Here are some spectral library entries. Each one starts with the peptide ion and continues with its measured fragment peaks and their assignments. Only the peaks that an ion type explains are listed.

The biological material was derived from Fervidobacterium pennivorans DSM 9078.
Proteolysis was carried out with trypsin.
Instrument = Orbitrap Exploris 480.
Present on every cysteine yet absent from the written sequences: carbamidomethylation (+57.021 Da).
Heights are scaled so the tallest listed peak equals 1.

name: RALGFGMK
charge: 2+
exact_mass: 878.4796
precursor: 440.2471
peaks:
  129.102: 1.000  # y1-18
  602.340: 0.946  # b6
  147.113: 0.907  # y1
  705.386: 0.638  # a7
  130.086: 0.635  # y1-17
  120.081: 0.546  # imm(F)
  733.381: 0.318  # b7
  574.346: 0.213  # a6
  398.250: 0.195  # b4
  517.325: 0.143  # a5
  278.153: 0.137  # y2
  545.320: 0.130  # b5
  585.314: 0.095  # b6-17
  335.175: 0.090  # y3
  431.237: 0.044  # parent-18^2
Chance of being right: 0.98

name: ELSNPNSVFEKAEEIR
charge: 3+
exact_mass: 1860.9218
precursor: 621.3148
peaks:
  215.139: 1.000  # a2
  709.867: 0.945  # y12^2
  1021.529: 0.534  # y8
  120.081: 0.509  # imm(F)
  617.325: 0.340  # y5
  288.203: 0.301  # y2
  874.462: 0.283  # y7
  212.103: 0.252  # int(NP)
  225.123: 0.241  # b2-18
  175.119: 0.234  # y1
  202.082: 0.230  # int(SN)
  745.421: 0.221  # y6
  661.338: 0.216  # y11^2
  299.134: 0.214  # int(SNP)
  243.135: 0.191  # b2
  604.317: 0.184  # y10^2
  1207.630: 0.184  # y10
  810.902: 0.176  # y14^2 iso1
  701.355: 0.142  # y12-17^2
  810.403: 0.138  # y14^2
  312.156: 0.137  # b3-18
  511.265: 0.131  # y8^2
  1321.669: 0.110  # y11
  766.890: 0.102  # y13^2
  700.856: 0.101  # y12-18^2
  546.285: 0.091  # y4
  184.072: 0.083  # int(SN-18)
  802.400: 0.080  # y14-17^2 iso1
  398.202: 0.077  # int(PNSV)
  201.124: 0.069  # int(LS)
  281.124: 0.065  # int(SNP-18)
  373.214: 0.065  # y6^2
  560.808: 0.061  # y9^2
  174.087: 0.059  # int(SN-28)
  1418.748: 0.054  # y12
  417.244: 0.053  # y3
  184.109: 0.051  # int(NP-28)
  801.891: 0.047  # y14-17^2
Chance of being right: 0.99

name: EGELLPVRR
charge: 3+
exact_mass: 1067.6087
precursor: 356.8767
peaks:
  264.174: 1.000  # y4^2
  320.716: 0.485  # y5^2
  377.258: 0.290  # y6^2
  175.119: 0.236  # y1
  432.774: 0.214  # y7-18^2
  169.060: 0.188  # b2-18
  470.289: 0.158  # y8^2
  527.340: 0.155  # y4
  255.661: 0.129  # y4-17^2
  510.317: 0.120  # y4-17
  441.780: 0.109  # y7^2
  199.180: 0.088  # int(LL-28)
  197.128: 0.085  # int(PV)
  187.072: 0.060  # b2
  461.284: 0.049  # y8-18^2
  159.077: 0.048  # a2
  215.139: 0.038  # int(EL-28)
  298.103: 0.037  # b3-18
  353.229: 0.032  # int(PVR)
  413.261: 0.030  # y3-17
  183.149: 0.029  # int(LP-28)
  300.154: 0.028  # int(GEL)
  211.144: 0.027  # int(LP)
  243.134: 0.026  # int(EL)
  430.288: 0.025  # y3
  169.133: 0.025  # int(PV-28)
  215.648: 0.023  # y3^2
  227.176: 0.022  # int(LL)
  640.421: 0.021  # y5
  312.202: 0.016  # y5-17^2
  158.093: 0.016  # y1-17
  314.193: 0.016  # y2-17
  509.331: 0.014  # y4-18
Chance of being right: 0.99

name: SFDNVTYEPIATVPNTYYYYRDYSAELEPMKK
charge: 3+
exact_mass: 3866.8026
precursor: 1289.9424
peaks:
  1456.710: 1.000  # y24^2
  503.301: 0.837  # y4
  1216.065: 0.617  # y19^2
  1653.783: 0.450  # y27^2 iso1
  563.245: 0.417  # b5
  1352.142: 0.374  # y22^2 iso1
  464.177: 0.325  # b4
  207.113: 0.299  # a2
  357.196: 0.276  # int(PMK)
  129.102: 0.268  # y1-18
  1521.226: 0.247  # y25^2
  546.219: 0.219  # b5-17
  1351.645: 0.192  # y22^2
  1316.127: 0.188  # y21^2
  235.108: 0.186  # b2
  275.207: 0.183  # y2
  939.375: 0.182  # b8-17
  647.269: 0.180  # b6-17
  956.398: 0.180  # b8
  1653.278: 0.179  # y27^2
  535.251: 0.174  # a5
  230.077: 0.172  # int(DN)
  350.134: 0.167  # b3
  2431.113: 0.166  # y19
  183.149: 0.166  # int(PI-28)
  1448.200: 0.158  # y24-17^2
  810.336: 0.156  # b7-17
  383.229: 0.154  # int(PIAT)
  282.180: 0.151  # int(PIA)
  664.291: 0.150  # b6
  809.342: 0.142  # b7-18
  1602.756: 0.133  # y26^2
  938.390: 0.126  # b8-18
  1195.595: 0.124  # y10
  1512.224: 0.117  # y25-18^2
  1265.605: 0.108  # y20^2
  229.101: 0.107  # int(PM)
  646.279: 0.101  # b6-18
  377.146: 0.096  # int(FDN)
  329.145: 0.094  # int(DNV)
  265.118: 0.091  # int(TY)
  214.119: 0.088  # int(NV)
  745.431: 0.086  # y6
  211.144: 0.085  # int(PI)
  545.234: 0.082  # b5-18
  482.295: 0.077  # int(PIATV)
  827.359: 0.076  # b7
  632.342: 0.076  # y5
  120.081: 0.072  # imm(F)
  430.194: 0.071  # int(DNVT)
  136.076: 0.070  # imm(Y)
  1447.706: 0.070  # y24-18^2
  237.123: 0.068  # int(TY-28)
  436.180: 0.068  # a4
  260.142: 0.068  # int(MK)
  447.149: 0.064  # b4-17
  394.159: 0.064  # int(TYE)
  614.336: 0.063  # y5-18
  446.165: 0.060  # b4-18
  186.123: 0.051  # int(NV-28)
  1644.779: 0.051  # y27-17^2
  201.105: 0.049  # int(PM-28)
  293.113: 0.047  # int(YE)
  1408.176: 0.046  # y23^2
  1207.066: 0.045  # y19-18^2
Chance of being right: 0.99

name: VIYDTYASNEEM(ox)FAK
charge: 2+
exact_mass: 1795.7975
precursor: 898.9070
peaks:
  185.165: 1.000  # a2
  213.160: 0.532  # b2
  136.076: 0.485  # imm(Y)
  1042.451: 0.358  # y9
  971.411: 0.349  # y8
  978.451: 0.260  # y9-64
  380.145: 0.255  # int(YDT)
  907.415: 0.217  # y8-64
  362.134: 0.187  # int(YDT-18)
  279.098: 0.186  # int(YD)
  1205.513: 0.180  # y10
  1141.515: 0.171  # y10-64
  1584.648: 0.135  # y13
  1357.590: 0.120  # y12-64
  1306.559: 0.116  # y11
  1421.589: 0.116  # y12
  512.254: 0.097  # y4
  884.380: 0.094  # y7
  237.123: 0.085  # int(TY-28)
  147.113: 0.085  # y1
  1242.567: 0.084  # y11-64
  641.301: 0.084  # y5
  218.150: 0.076  # y2
  365.219: 0.069  # y3
  265.119: 0.061  # int(TY)
  820.383: 0.058  # y7-64
  491.251: 0.057  # b4
  770.341: 0.056  # y6
  592.299: 0.054  # b5
  392.183: 0.054  # int(IYD)
  217.081: 0.050  # int(DT)
  251.101: 0.049  # int(YD-28)
  249.159: 0.045  # int(IY-28)
  1025.429: 0.042  # y9-17
  129.102: 0.040  # y1-18
  130.086: 0.039  # y1-17
  259.092: 0.039  # int(EE)
  574.283: 0.035  # b5-18
  451.181: 0.034  # int(DTYA)
  120.081: 0.032  # imm(F)
  706.338: 0.030  # y6-64
  376.222: 0.029  # b3
  277.154: 0.027  # int(IY)
  336.157: 0.027  # int(TYA)
  1403.578: 0.025  # y12-18
  1566.649: 0.025  # y13-18
  235.108: 0.024  # int(YA)
  1024.435: 0.024  # y9-18
  752.324: 0.023  # y6-18
  1188.492: 0.020  # y10-17
  624.268: 0.020  # y5-17
  954.397: 0.019  # y8-17
  543.206: 0.018  # int(YDTY)
  207.112: 0.018  # int(YA-28)
Chance of being right: 0.99

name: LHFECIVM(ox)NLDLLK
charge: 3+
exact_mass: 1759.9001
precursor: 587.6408
peaks:
  687.292: 1.000  # b5
  862.468: 0.714  # y7
  129.102: 0.621  # y1-18
  800.368: 0.594  # b6
  798.472: 0.517  # y7-64
  251.150: 0.486  # b2
  120.081: 0.466  # imm(F)
  715.436: 0.440  # y6
  147.113: 0.355  # y1
  527.259: 0.283  # b4
  897.544: 0.244  # y8-64
  488.311: 0.244  # y4
  133.043: 0.239  # imm(C(cam))
  373.281: 0.225  # y3
  398.216: 0.218  # b3
  260.196: 0.215  # y2
  130.086: 0.207  # y1-17
  437.148: 0.170  # int(FEC)
  899.453: 0.163  # b7
  961.547: 0.160  # y8
  601.391: 0.160  # y5
  344.150: 0.141  # b5^2
  228.135: 0.133  # int(NL)
  229.118: 0.133  # int(LD)
  659.301: 0.132  # a5
  343.164: 0.125  # int(NLD)
  201.123: 0.123  # int(LD-28)
  262.085: 0.116  # int(M(ox)N)
  490.196: 0.105  # int(M(ox)NLD)
  456.245: 0.103  # int(NLDL)
  574.205: 0.097  # int(HFEC)
  185.165: 0.083  # int(IV-28)
  213.161: 0.071  # int(IV)
  285.135: 0.068  # int(HF)
  223.154: 0.066  # a2
  375.169: 0.064  # int(M(ox)NL)
  342.202: 0.064  # int(LDL)
  431.741: 0.050  # y7^2
  481.271: 0.050  # y8^2
Chance of being right: 0.99